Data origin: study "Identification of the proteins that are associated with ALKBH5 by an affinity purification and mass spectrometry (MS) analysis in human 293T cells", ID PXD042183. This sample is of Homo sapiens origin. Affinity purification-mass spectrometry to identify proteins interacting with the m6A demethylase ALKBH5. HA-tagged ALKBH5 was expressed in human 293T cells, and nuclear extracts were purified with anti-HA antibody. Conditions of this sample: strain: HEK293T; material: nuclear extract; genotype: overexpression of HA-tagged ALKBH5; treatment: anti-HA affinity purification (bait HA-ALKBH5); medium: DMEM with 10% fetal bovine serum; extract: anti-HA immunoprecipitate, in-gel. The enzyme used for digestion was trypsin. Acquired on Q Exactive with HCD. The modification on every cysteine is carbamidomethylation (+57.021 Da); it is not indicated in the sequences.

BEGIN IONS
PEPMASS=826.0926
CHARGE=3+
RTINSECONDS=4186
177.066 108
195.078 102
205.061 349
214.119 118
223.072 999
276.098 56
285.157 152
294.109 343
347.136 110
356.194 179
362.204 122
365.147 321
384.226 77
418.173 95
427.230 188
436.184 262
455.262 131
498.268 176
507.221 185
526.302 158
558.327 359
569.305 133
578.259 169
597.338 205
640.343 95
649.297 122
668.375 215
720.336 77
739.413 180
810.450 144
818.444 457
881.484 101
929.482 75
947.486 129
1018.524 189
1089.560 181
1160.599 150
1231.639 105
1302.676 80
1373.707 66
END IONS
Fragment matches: 195.078 is a2+, 205.061 is b2-H2O+, 214.119 is internal AAA, 223.072 is b2+, 276.098 is b3-H2O+, 285.157 is internal AAAA, 294.109 is b3+, 347.136 is b4-H2O+, 362.204 is y4+, 365.147 is b4+, 418.173 is b5-H2O+, 436.184 is b5+, 507.221 is b6+, 558.327 is y6+, 578.259 is b7+, 649.297 is b8+, 720.336 is b9+, 818.444 is y8+, 929.482 is y9-H2O+, 947.486 is y9+, 1018.524 is y10+, 1089.560 is y11+, 1160.599 is y12+, 1231.639 is y13+, 1302.676 is y14+, 1373.707 is y15+
Best candidate: EAAAAAAAAVAAAAAAAAAAEPYPVSGAK, carrying a sodium ion in place of a proton (+21.982 Da) at an undetermined site
Est. probability: 0.90
Protein: RNA demethylase ALKBH5 (ALKBH5, Q6P6C2); Residues: 29-57; Organism: Homo sapiens; Precursor neutral mass: 2475.256 Da